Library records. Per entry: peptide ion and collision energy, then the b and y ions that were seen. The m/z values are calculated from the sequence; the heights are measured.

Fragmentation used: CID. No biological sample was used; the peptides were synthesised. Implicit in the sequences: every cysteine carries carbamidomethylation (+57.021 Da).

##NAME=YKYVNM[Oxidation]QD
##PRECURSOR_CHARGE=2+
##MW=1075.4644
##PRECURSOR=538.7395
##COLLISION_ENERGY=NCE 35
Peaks
262.103;100 y2
292.166;580 b2
408.191;30 b6²⁺
409.139;190 y3
455.229;90 b3
457.208;20 y7²⁺
472.221;450 b7²⁺
523.182;870 y4
554.297;680 b4
622.250;60 y5
668.340;120 b5
785.313;1000 y6
815.376;150 b6
913.408;20 y7
943.434;60 b7
END

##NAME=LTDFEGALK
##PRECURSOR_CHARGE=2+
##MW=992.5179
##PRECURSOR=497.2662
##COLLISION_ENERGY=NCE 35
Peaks
215.139;270 b2
260.197;20 y2
330.166;50 b3
331.234;20 y3
388.255;90 y4
390.200;10 y7²⁺
440.724;30 y8²⁺
477.234;40 b4
517.298;80 y5
606.277;40 b5
663.298;20 b6
664.366;150 y6
734.336;10 b7
779.393;1000 y7
847.420;40 b8
880.441;160 y8
END

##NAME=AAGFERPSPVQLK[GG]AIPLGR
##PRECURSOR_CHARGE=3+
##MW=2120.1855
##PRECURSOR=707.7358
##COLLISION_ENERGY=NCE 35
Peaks
232.140;20 y2
345.224;20 y3
347.171;10 b4
408.704;10 b8²⁺
434.772;70 y7²⁺
442.277;1000 y4
457.230;30 b9²⁺
476.214;30 b5
491.314;180 y8²⁺
506.764;40 b10²⁺
555.361;370 y5
570.793;180 b11²⁺
604.877;20 y10²⁺
626.398;690 y6
627.336;280 b12²⁺
632.315;190 b6
653.404;70 y11²⁺
696.920;20 y12²⁺
745.446;70 y13²⁺
748.404;260 b13²⁺
783.923;170 b14²⁺
816.400;130 b8
823.497;60 y14²⁺
840.465;700 b15²⁺
868.536;210 y7
888.018;120 y15²⁺
888.991;60 b16²⁺
913.453;10 b9
945.533;80 b17²⁺
961.552;30 y16²⁺
974.044;30 b18²⁺
981.620;170 y8
990.063;170 y17²⁺
1012.521;320 b10
1025.581;10 y18²⁺
1109.679;30 y9
1140.580;220 b11
1253.664;190 b12
END

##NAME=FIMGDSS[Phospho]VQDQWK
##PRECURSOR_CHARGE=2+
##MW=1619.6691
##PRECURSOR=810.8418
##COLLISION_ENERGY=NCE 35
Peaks
261.160;130 b2
333.192;170 y2
392.200;100 b3
449.222;50 b4
461.251;90 y3
485.705;10 y7²⁺
564.249;180 b5
576.278;330 y4
615.245;20 y10²⁺
651.281;40 b6
680.766;1000 y11²⁺
704.336;350 y5
737.308;70 y12²⁺
803.405;40 y6
917.347;10 b8
970.403;160 y7
1045.406;60 b9
1057.435;180 y8
1160.433;110 b10
1172.462;80 y9
1229.483;330 y10
1288.492;50 b11
1360.524;330 y11
1473.608;30 y12
1474.571;50 b12
END

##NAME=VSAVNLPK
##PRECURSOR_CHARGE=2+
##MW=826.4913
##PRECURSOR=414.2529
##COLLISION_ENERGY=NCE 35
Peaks
147.113;42 y1
187.108;324 b2
244.166;141 y2
258.145;28 b3
321.203;42 y6²⁺
357.250;169 y3
364.719;42 y7²⁺
471.293;169 y4
570.361;183 y5
584.340;56 b6
641.398;1000 y6
681.393;28 b7
728.430;338 y7
END

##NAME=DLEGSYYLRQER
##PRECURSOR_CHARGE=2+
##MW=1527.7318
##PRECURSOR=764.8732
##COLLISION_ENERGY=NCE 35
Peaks
432.220;30 y3
514.270;10 y7²⁺
586.296;380 y9²⁺
650.818;30 y10²⁺
707.360;1000 y11²⁺
1097.526;40 b9
1225.585;10 b10
1354.627;80 b11
END

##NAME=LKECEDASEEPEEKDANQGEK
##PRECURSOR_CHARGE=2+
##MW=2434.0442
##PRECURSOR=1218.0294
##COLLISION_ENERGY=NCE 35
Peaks
371.229;20 b3
461.235;30 y4
531.260;30 b4
575.278;70 y5
622.791;10 y11²⁺
644.772;20 b11²⁺
646.315;330 y6
660.302;70 b5
709.293;10 b12²⁺
761.342;250 y7
775.329;280 b6
837.862;20 b14²⁺
846.366;100 b7
889.437;270 y8
895.375;20 b15²⁺
933.398;90 b8
987.915;10 b17²⁺
1018.480;240 y9
1032.919;160 y18²⁺
1051.945;150 b18²⁺
1062.441;240 b9
1080.455;50 b19²⁺
1097.440;100 y19²⁺
1144.977;320 b20²⁺
1147.523;60 y10
1161.487;30 y20²⁺
1191.483;830 b10
1244.575;1000 y11
1288.536;20 b11
1373.618;280 y12
1417.579;160 b12
1502.661;130 y13
1546.621;140 b13
1589.693;190 y14
1660.730;500 y15
1674.716;130 b14
1775.757;120 y16
1789.743;210 b15
1860.780;70 b16
1904.799;20 y17
1974.823;60 b17
END

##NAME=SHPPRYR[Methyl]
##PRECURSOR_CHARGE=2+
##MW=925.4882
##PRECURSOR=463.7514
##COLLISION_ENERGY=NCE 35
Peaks
189.135;40 y1
225.098;330 b2
303.180;20 y4²⁺
322.151;30 b3
352.198;1000 y2
369.688;10 b6²⁺
419.204;10 b4
420.235;40 y6²⁺
508.299;10 y3
575.305;10 b5
605.352;80 y4
702.405;460 y5
738.368;40 b6
END

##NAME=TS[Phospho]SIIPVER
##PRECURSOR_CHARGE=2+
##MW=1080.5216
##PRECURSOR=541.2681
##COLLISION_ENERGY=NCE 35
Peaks
269.053;20 b2
304.162;10 y2
403.230;10 y3
469.169;130 b4
500.283;1000 y4
582.253;190 b5
613.367;260 y5
726.451;30 y6
813.483;40 y7
END

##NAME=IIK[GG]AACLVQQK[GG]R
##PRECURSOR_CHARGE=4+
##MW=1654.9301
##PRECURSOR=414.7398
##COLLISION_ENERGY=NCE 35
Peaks
175.119;30 y1
227.175;100 b2
235.160;30 b3²⁺
270.679;10 b4²⁺
273.161;20 y3²⁺
306.197;40 b5²⁺
337.191;90 y4²⁺
349.191;70 y7³⁺
372.870;50 y8³⁺
386.725;400 y5²⁺
396.549;70 y9³⁺
443.267;240 y6²⁺
469.313;10 b3
477.261;1000 y10³⁺
492.289;30 b8²⁺
494.613;20 b11³⁺
514.956;540 y11³⁺
523.282;230 y7²⁺
540.350;20 b4
545.315;80 y3
556.318;20 b9²⁺
558.801;30 y8²⁺
594.319;60 y9²⁺
611.388;20 b5
673.374;70 y4
771.418;20 b6
772.442;10 y5
884.502;10 b7
END